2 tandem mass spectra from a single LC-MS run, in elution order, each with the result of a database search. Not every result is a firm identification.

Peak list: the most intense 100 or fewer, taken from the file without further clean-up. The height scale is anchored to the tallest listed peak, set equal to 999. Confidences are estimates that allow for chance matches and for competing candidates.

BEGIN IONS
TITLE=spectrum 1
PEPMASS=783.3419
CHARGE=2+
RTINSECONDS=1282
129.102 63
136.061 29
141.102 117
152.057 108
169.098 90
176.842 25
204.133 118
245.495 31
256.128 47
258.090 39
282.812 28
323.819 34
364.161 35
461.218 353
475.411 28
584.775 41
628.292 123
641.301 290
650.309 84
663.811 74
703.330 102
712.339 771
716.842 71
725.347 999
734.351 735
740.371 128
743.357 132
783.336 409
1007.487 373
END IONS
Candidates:
* PASGPSSRPTS(ph)PC(cam)GK	85%
* none of these	15%
Modifications: phosphorylation on S11 and carbamidomethylation on C13 | Precursor error: -0.8 ppm | Matched intensity: 47% | Bond coverage: 6 of 14 | From protein: Nuclear factor of activated T-cells, cytoplasmic 3 (NFATC3, Q12968) | Precursor neutral mass: 1564.669 Da
Assigned peaks:
m/z 204.133: y2 +GK
m/z 364.161: y3 +C(cam)
m/z 461.218: y4 +P
m/z 169.098: b2 +PA
m/z 256.128: b3 +S
m/z 740.371: b8
m/z 129.102: y1-H2O
m/z 650.309: y13-H3PO4^2+
m/z 1007.487: b11-H3PO4
m/z 141.102: a2
m/z 734.351: precursor-H3PO4^2+
m/z 783.336: precursor^2+
m/z 258.090: int(PC(cam))

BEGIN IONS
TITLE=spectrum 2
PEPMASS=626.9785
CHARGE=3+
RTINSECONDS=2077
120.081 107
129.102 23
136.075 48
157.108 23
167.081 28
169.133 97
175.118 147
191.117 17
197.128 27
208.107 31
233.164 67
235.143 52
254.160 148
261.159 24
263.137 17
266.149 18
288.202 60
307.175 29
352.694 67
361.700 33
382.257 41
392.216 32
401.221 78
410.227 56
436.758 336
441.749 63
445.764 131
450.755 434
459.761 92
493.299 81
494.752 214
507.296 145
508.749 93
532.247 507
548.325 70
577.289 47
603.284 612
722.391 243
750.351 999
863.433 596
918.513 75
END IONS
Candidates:
* RPKPSSS(ph)PVIFAGGQDR	60%
* RPKPS(ph)SSPVIFAGGQDR	20%
* RPKPSS(ph)SPVIFAGGQDR	15%
From protein: Poly(rC)-binding protein 2 (PCBP2, Q15366) | Precursor neutral mass: 1877.914 Da
Assigned peaks (top candidate):
m/z 175.118: y1 +R
m/z 532.247: y5
m/z 603.284: y6 +A
m/z 750.351: y7 +F
m/z 863.433: y8 +I
m/z 254.160: b2 +RP
m/z 382.257: b3 +K
m/z 508.749: b9^2+
m/z 157.108: y1-H2O
m/z 548.325: b5-H2O
m/z 722.391: b7-H3PO4
m/z 361.700: b7-H3PO4^2+
m/z 410.227: b8-H3PO4^2+
m/z 918.513: b9-H3PO4
m/z 459.761: b9-H3PO4^2+
m/z 169.133: int(PV-CO)
m/z 197.128: int(PV)
m/z 233.164: int(IF-CO)
m/z 261.159: int(IF)
m/z 120.081: immonium F

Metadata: Species sampled: Homo sapiens. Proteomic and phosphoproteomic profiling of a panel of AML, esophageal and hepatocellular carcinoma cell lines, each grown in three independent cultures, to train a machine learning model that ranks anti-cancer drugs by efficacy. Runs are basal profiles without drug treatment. Recorded for this sample: material: cancer cell line. The protease here was trypsin. These spectra were measured on Q Exactive Plus.